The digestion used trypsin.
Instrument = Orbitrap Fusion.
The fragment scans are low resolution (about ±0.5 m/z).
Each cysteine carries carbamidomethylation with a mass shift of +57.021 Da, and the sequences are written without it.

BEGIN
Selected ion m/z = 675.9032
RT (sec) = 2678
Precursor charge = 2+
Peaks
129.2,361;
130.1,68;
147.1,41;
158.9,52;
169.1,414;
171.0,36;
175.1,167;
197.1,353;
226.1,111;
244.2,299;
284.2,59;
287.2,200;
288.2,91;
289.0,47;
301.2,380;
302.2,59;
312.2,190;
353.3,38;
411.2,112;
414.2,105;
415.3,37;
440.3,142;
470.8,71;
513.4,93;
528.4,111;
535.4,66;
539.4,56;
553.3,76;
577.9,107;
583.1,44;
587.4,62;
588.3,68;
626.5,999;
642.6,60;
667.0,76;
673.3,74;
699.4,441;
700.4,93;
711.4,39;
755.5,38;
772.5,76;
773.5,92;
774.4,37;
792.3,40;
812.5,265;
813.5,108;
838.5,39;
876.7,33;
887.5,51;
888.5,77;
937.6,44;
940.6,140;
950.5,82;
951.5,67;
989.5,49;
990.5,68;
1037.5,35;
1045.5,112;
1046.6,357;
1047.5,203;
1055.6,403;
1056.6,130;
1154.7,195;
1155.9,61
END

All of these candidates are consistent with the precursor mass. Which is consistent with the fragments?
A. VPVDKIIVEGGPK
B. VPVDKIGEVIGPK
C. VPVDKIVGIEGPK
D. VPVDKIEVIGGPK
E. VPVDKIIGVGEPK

B, VPVDKIGEVIGPK.

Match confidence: high
Annotated peaks: 147.1: y1; 244.2: y2; 301.2: y3; 414.2: y4; 513.4: y5; 699.4: y7; 812.5: y8; 940.6: y9; 470.8: y9(2+); 1055.6: y10; 528.4: y10(2+); 1154.7: y11; 577.9: y11(2+); 626.5: y12(2+); 197.1: b2; 411.2: b4; 539.4: b5; 838.5: b8; 937.6: b9; 129.2: y1-H2O; 226.1: y2-H2O; 284.2: y3-NH3; 1037.5: y10-H2O; 169.1: a2; 667.0: parent-H2O(2+); 415.3: y4 iso1; 700.4: y7 iso1; 813.5: y8 iso1; 1056.6: y10 iso1; 1155.9: y11 iso1